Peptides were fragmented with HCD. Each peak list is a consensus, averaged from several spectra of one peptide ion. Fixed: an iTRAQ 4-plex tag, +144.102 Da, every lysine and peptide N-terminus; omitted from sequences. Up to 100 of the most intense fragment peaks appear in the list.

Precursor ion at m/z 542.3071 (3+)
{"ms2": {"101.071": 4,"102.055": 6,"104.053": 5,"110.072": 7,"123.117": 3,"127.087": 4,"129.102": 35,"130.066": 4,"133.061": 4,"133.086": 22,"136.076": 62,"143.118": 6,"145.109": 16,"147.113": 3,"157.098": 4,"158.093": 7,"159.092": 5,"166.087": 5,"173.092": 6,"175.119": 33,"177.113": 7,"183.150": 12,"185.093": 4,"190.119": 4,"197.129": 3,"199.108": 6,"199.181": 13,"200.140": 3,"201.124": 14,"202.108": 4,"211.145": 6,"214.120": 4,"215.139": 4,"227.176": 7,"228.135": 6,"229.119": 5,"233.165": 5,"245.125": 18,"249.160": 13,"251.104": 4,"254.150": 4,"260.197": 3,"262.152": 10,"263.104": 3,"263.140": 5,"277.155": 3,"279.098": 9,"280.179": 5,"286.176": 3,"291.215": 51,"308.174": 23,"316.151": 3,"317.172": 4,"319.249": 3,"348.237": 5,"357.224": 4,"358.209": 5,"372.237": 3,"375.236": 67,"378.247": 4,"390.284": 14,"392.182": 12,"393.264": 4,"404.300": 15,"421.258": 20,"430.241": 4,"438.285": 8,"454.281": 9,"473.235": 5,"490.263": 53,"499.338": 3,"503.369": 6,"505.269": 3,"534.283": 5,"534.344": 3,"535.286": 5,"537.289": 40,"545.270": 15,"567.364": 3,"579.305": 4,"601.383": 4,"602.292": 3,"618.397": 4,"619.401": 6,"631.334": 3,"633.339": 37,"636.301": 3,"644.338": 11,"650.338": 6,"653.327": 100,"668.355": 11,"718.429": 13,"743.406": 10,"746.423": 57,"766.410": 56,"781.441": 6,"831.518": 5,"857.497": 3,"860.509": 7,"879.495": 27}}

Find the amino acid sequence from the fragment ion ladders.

The precursor sits at m/z 542.3071 with charge 3+, so the neutral mass is 1623.899 Da.

From the C-terminus, the y series, with water plus one proton (19.018) as its origin:
y1 175.119: +156.101 = R
y2 262.152: +87.033 = S
y3 375.236: +113.084 = L/I
y4 490.263: +115.027 = D
y5 653.327: +163.064 = Y
y6 766.410: +113.083 = L/I
y7 879.495: +113.085 = L/I
Taking the last y ion from MH+ leaves 745.41 = a gap, not read here

b ladder from the N-terminus, baseline proton = 1.007:
b1 308.174: +307.167 = Y with the terminal +144.10
b2 421.258: +113.084 = L/I
b4 633.339: +212.081 = perhaps D + P (order unknown)
b5 746.423: +113.084 = L/I

That gives YL[gap 212.081]LLLYDLSR; these steps do not settle the rest. L is written for L/I.

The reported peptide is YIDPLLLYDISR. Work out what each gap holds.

The gap of 212.081 is DP, calculated 212.080.
Whole peptide: calculated 1623.899 Da, measured 1623.899.

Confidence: near certain, 99%
Annotated peaks:
136.076  immonium Y
145.109  cleaved tag
158.093  y1-NH3
175.119  y1
183.150  int. PL-CO
199.181  int. LL-CO
201.124  int. IS
211.145  int. PL
227.176  int. LL
229.119  int. ID
245.125  y2-NH3
249.160  int. LY-CO
251.104  int. YD-CO
262.152  y2
277.155  int. LY
279.098  int. YD
280.179  a1
308.174  b1
316.151  int. DIS
357.224  y3-H2O
358.209  y3-NH3
375.236  y3
392.182  int. LYD
393.264  a2
421.258  b2
473.235  y4-NH3
490.263  y4
505.269  int. LLYD
633.339  b4
636.301  y5-NH3
653.327  y5
718.429  a5
746.423  b5
766.410  y6
879.495  y7